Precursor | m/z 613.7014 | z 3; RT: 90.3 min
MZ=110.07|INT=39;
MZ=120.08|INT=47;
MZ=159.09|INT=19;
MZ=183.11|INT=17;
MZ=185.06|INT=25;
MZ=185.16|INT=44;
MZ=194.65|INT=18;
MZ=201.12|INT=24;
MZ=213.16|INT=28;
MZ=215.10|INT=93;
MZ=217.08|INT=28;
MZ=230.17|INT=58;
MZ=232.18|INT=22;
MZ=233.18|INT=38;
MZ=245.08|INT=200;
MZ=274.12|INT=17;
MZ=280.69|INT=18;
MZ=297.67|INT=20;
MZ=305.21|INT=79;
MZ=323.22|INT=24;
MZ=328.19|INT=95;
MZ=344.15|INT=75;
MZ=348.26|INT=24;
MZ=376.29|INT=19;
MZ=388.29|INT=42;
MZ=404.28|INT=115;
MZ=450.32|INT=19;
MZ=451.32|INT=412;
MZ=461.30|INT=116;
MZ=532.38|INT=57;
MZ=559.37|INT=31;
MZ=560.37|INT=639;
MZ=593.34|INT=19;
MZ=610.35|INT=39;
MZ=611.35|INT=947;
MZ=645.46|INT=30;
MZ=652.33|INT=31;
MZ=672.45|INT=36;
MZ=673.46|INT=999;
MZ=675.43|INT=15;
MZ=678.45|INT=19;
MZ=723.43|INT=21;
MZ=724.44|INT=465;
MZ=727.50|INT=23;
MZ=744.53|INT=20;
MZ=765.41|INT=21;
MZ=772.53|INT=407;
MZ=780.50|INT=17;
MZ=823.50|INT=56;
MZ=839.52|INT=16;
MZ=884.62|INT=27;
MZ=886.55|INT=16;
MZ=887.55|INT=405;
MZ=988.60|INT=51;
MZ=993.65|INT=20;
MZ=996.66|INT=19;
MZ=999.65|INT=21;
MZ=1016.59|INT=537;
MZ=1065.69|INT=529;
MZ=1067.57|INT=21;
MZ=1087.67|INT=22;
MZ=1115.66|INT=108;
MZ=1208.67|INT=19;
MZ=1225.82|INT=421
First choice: [TMTpro]-VGVLVDEVIC[Carbamidomethyl]K[TMTpro] (0.99)
Mods: a TMTpro tag on the N-terminus, carbamidomethylation on C10 and a TMTpro tag on K11
Chemical formula: C70[13C]14H145N15[15N]4O23S
Calculated monoisotopic mass: 1838.0833 Da
Matched intensity: 78%
From protein: SLIT and NTRK-like family, member 5 (Slitrk5, M0R9U3)
Residues: 583-593
Protein's organism: Rattus norvegicus
Observed mass: 1838.082 Da
Interpreted peaks:
673.46	b4
611.35	y2
560.37	b3
1016.59	b7
724.44	y3
451.32	y1
772.53	b5
887.55	b6
245.08	int. DE
461.30	b2
404.28	b1
1115.66	b8
328.19	int. LVD
215.10	int. VD
305.21	whole tag
344.15	int. VDE
532.38	a3
823.50	y4
988.60	a7
185.16	int. VL-CO
645.46	a4
213.16	int. VL
217.08	int. DE-CO
1087.67	a8
1067.57	y6
297.67	y2-NH3²⁺
744.53	a5
593.34	y2-H2O
376.29	a1
274.12	int. IC[Carbamidomethyl]

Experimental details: The sample under study is from Rattus norvegicus. Experimental condition: material: hippocampus; time: aged (70 weeks old at start); tmt mix: ethanol gavage and water gavage rats; fraction: 6. Cleavage enzyme: trypsin. The mass spectrometer used for acquisition was Q Exactive HF.